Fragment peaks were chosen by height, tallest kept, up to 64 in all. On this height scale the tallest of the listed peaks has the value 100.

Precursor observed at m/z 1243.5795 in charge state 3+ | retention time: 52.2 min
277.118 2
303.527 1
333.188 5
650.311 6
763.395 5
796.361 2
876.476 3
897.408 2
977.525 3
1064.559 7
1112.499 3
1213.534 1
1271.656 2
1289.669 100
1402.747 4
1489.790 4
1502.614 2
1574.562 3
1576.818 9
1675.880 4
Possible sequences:
#1 TVESHQNTTNTC[+57.0215]ESTSFEVSSIPQSTIITTDASR, probable, 90%
Modified residues: carbamidomethylation on C12
Chemical formula: C152H246N44O63S
Error: +1.3 ppm
Bonds covered: 16 of 33
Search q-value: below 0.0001
From protein: Large ribosomal subunit protein eL6 (A0A5K4FBP0)
Position in protein: 846-879
Taxon: Schistosoma mansoni
Neutral mass: 3727.717 Da
Fragment ions:
277.118 2 int. FE
303.527 1 n/a
333.188 5 y3
650.311 6 y6
763.395 5 y7
796.361 2 b7
876.476 3 y8
897.408 2 b8
977.525 3 y9
1064.559 7 y10
1112.499 3 b10
1213.534 1 b11
1271.656 2 y12-H2O
1289.669 100 y12
1402.747 4 y13
1489.790 4 y14
1502.614 2 b13
1574.562 3 n/a
1576.818 9 y15
1675.880 4 y16

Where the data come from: Material from Schistosoma mansoni was analysed. The sample: material: esophageal fragment; time: adult, 45 days after mouse infection. Protease used: trypsin.